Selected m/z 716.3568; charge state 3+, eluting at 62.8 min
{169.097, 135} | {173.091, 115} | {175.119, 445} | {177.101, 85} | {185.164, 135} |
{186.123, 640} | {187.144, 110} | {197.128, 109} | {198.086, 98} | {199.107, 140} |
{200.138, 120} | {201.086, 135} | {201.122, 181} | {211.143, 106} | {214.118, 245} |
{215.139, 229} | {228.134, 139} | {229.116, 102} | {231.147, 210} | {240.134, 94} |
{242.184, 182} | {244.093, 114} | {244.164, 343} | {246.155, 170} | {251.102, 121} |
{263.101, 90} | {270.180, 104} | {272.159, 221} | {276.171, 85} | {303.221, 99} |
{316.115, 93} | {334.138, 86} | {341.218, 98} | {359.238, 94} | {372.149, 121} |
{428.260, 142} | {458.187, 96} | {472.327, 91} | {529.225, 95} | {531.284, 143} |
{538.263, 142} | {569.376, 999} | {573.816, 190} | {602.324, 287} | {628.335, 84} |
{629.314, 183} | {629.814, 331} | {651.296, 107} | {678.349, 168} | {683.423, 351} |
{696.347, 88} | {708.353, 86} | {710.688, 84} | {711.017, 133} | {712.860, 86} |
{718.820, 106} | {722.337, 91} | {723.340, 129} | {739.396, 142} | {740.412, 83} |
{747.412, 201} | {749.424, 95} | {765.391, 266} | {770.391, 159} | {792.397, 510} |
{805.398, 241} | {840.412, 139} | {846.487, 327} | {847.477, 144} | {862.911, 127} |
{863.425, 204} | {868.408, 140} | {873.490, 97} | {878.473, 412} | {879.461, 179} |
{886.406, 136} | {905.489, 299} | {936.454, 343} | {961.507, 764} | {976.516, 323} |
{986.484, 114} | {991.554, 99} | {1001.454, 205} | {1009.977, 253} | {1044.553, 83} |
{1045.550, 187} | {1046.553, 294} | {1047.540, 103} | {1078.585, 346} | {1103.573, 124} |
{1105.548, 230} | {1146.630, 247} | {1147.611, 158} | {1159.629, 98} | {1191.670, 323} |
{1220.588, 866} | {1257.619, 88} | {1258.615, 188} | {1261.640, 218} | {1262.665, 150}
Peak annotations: {"y1": 175.119, "y2": 246.155, "y3": 359.238, "y4": 472.327, "y5": 569.376, "y6": 683.423, "y7": 846.487, "y8": 961.507, "y10": 1146.630, "y10++": 573.816, "y11": 1261.640, "y12++": 712.860, "y14++": 805.398, "y15++": 862.911, "y16++": 936.454, "y17++": 1009.977, "b2": 276.171, "b4": 538.263, "b6": 723.340, "b7": 886.406, "b8": 1001.454, "b11++": 651.296, "b7-H2O": 868.408, "prec-NH3+++": 710.688, "internal FDA": 334.138, "prec-NH3+++ M+1": 711.017}
Possible sequences:
1. KFFDANYDGKDYNPLLAR (very high)
Theoretical neutral mass: 2146.0484 Da
Intensity explained: 32%
Bonds covered: 15 of 17
Organism: Homo sapiens
Order taken from the database: A5-N6, G9-K10

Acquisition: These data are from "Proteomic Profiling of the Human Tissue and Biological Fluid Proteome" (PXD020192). Material from Homo sapiens was analysed. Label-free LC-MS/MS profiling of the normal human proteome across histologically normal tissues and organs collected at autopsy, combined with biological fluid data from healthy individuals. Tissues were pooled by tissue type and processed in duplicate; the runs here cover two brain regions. Sample conditions: material: frontal cortex; clinical group: normal. The enzyme used for digestion was trypsin. Precursors were fragmented using HCD; instrument: Q Exactive HF.